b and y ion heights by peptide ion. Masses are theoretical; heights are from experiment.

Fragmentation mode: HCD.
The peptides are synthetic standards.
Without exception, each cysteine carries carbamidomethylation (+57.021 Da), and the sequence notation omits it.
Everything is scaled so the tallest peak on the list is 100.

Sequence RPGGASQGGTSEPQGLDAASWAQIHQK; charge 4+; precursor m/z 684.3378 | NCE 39
147.113 → 17 (y1)
220.124 → 2 (b5++)
254.161 → 12 (b2)
263.640 → 7 (b6++)
275.171 → 25 (y2)
327.670 → 9 (b7++)
356.180 → 28 (b8++)
362.709 → 3 (y6++)
384.691 → 16 (b9++)
412.230 → 100 (y3)
435.215 → 13 (b10++)
439.241 → 36 (b5)
478.731 → 3 (b11++)
499.264 → 11 (y8++)
525.314 → 28 (y4)
526.273 → 39 (b6)
550.618 → 3 (y15+++)
570.301 → 2 (y10++)
627.815 → 4 (y11++)
653.373 → 25 (y5)
654.332 → 53 (b7)
656.325 → 4 (y18+++)
694.340 → 8 (y20+++)
711.353 → 33 (b8)
712.868 → 5 (y13++)
724.410 → 56 (y6)
768.375 → 53 (b9)
825.423 → 35 (y15++)
869.411 → 21 (b19++)
869.422 → 21 (b10)
910.489 → 25 (y7)
956.454 → 12 (b11)
997.521 → 37 (y8)
1041.485 → 6 (b22++)
1085.497 → 25 (b12)
1139.596 → 14 (y10)
1254.623 → 16 (y11)
1367.707 → 3 (y12)
1424.728 → 16 (y13)

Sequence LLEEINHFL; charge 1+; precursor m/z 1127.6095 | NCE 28
227.175 → 5 (b2)
416.229 → 49 (y3)
485.261 → 25 (b4)
530.272 → 44 (y4)
598.345 → 14 (b5)
643.356 → 16 (y5)
712.388 → 15 (b6)
772.399 → 15 (y6)
849.446 → 100 (b7)
901.441 → 11 (y7)
996.515 → 98 (b8)
1014.525 → 10 (y8)

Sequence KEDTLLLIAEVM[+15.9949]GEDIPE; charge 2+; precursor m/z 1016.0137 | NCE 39
148.060 → 5 (y1)
245.113 → 100 (y2)
258.145 → 3 (b2)
358.197 → 1 (y3)
373.172 → 5 (b3)
474.219 → 2 (b4)
499.300 → 2 (b9++)
587.304 → 7 (b5)
700.388 → 15 (b6)
813.472 → 19 (b7)
926.556 → 9 (b8)
997.593 → 4 (b9)
1126.635 → 4 (b10)
1225.704 → 2 (b11)